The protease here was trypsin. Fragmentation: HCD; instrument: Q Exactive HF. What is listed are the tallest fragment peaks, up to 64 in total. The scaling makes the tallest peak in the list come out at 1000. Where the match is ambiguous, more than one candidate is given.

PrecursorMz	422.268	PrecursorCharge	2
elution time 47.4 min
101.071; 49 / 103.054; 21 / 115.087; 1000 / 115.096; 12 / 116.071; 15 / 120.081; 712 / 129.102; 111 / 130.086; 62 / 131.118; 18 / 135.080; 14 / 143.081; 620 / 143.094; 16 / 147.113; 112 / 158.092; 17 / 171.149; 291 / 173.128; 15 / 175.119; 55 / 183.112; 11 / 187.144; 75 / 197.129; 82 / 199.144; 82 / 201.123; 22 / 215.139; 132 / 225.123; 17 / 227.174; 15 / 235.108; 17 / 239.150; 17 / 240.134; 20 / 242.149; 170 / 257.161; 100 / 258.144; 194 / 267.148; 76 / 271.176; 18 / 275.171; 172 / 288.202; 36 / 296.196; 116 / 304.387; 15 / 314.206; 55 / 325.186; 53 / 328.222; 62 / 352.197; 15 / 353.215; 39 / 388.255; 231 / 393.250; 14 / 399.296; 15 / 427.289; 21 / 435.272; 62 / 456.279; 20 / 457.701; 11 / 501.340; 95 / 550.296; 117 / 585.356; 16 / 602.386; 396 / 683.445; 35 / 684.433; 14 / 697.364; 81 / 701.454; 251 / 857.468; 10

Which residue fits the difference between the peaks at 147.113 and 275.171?
Delta = 128.058; match: glutamine (Q) (residue mass 128.059).

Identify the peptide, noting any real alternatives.
[Carbamyl]-VVTLLQK [0.85]; else other [0.15]

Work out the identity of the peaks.
m/z 115.087: a1
m/z 143.081: b1
m/z 602.386: y5
m/z 701.454: y6
m/z 388.255: y3
m/z 258.144: y2-NH3
m/z 275.171: y2
m/z 242.149: b2
m/z 215.139: internal TL
m/z 296.196: internal VTL-H2O
m/z 147.113: y1
m/z 129.102: y1-H2O
m/z 257.161: y2-H2O
m/z 501.340: y4
m/z 197.129: internal TL-H2O
m/z 187.144: internal TL-CO
m/z 328.222: internal TLL
m/z 130.086: y1-NH3
m/z 314.206: internal VTL
m/z 325.186: b3-H2O
m/z 101.071: immonium Q
m/z 683.445: y6-H2O
m/z 201.123: internal VT
m/z 427.289: internal VTLL
m/z 456.279: b4
m/z 585.356: y5-NH3
m/z 227.174: internal LL
m/z 173.128: internal VT-CO
m/z 684.433: y6-NH3
m/z 183.112: internal VT-H2O

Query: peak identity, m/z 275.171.
The ion y2 accounts for m/z 275.171: the last 2 residues (QK), charge 1+.

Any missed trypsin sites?
It has none.

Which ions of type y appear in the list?
y1, y2, y3, y4, y5 and y6.